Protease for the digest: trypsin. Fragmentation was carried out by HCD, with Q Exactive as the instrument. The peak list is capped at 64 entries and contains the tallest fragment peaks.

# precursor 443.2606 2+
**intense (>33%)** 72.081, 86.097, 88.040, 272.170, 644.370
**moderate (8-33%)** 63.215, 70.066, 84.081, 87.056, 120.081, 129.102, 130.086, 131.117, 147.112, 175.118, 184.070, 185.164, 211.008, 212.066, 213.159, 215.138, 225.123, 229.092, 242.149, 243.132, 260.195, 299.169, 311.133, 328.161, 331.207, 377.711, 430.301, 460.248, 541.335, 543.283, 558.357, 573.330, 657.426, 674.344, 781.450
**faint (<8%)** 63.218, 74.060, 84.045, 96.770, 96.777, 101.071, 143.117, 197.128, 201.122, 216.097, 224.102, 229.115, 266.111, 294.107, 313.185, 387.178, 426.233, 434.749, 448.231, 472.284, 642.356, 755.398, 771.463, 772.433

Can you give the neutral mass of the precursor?
884.507 Da, the result of (m/z minus 1.00728) times 2.

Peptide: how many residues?
8 amino acid residues.

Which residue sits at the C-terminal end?
Arginine [R].

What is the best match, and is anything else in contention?
LQAIEGVR, probability 99%

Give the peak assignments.
72.081 is Imm-V; 84.045 is Imm-E-H2O; 86.097 is Imm-L/I; 101.071 is Imm-Q; 175.118 is y1; 225.123 is b2-NH3; 242.149 is b2; 313.185 is b3; 331.207 is y3; 377.711 is y7-H2O(2+); 434.749 is parent-NH3(2+); 460.248 is y4; 573.330 is y5; 644.370 is y6; 755.398 is y7-NH3; 772.433 is y7

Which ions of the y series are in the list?
y1, y3, y4, y5, y6 and y7.

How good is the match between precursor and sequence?
Calc. m/z 443.2613, error -1.5 ppm.

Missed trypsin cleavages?
There are none.